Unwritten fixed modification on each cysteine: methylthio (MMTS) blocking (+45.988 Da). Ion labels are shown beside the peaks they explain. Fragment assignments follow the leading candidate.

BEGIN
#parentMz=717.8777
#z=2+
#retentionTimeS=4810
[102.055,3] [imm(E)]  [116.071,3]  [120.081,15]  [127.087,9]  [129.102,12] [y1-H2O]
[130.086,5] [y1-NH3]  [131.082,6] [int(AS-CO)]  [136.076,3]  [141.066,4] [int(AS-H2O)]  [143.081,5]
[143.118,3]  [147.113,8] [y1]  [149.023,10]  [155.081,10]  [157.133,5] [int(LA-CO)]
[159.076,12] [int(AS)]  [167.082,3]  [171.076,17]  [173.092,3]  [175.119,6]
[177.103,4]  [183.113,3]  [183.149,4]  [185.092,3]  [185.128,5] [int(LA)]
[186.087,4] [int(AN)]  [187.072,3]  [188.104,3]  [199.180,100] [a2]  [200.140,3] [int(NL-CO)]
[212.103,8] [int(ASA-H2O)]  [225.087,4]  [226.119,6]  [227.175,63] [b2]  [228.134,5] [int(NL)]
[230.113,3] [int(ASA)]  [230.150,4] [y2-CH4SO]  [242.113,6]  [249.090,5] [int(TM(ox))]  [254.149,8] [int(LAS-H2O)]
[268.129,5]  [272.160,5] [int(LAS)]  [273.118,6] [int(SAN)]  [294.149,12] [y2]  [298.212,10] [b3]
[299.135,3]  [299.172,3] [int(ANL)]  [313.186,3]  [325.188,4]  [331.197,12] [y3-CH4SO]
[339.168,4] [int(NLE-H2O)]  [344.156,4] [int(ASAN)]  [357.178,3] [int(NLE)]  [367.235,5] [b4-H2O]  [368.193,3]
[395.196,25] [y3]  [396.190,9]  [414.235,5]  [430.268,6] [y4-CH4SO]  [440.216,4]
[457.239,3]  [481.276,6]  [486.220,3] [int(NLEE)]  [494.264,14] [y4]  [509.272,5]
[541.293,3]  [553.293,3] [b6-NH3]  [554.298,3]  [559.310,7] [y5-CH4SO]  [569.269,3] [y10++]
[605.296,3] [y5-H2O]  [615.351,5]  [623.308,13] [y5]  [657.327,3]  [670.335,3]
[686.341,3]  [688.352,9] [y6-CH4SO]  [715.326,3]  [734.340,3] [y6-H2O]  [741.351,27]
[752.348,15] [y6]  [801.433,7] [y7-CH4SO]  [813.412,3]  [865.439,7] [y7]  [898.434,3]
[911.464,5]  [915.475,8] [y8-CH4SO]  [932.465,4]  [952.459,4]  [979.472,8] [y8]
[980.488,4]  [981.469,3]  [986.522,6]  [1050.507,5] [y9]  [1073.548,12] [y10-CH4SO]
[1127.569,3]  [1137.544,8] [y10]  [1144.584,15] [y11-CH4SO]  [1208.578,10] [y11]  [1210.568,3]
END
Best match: LLASANLEEVTM(ox)K [very strong, 99%]
PTMs: oxidation on M12
Formula: C61H107N15O22S
Calculated monoisotopic mass: 1433.7436 Da
Precursor mass error: -1.9 ppm
Explained intensity: 66%
Bond coverage: 11 of 12
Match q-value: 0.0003
Protein match: Protein DEK (DEK, P35659)
Observed mass: 1433.741 Da

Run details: Sample: Homo sapiens. Conditions of this sample: material: nuclear extract of leukemia cells; treatment: IgG control pull-down; extract: BRD4 immunopurification, on-bead digest. Proteolytic enzyme: trypsin. Setup: Q Exactive, HCD.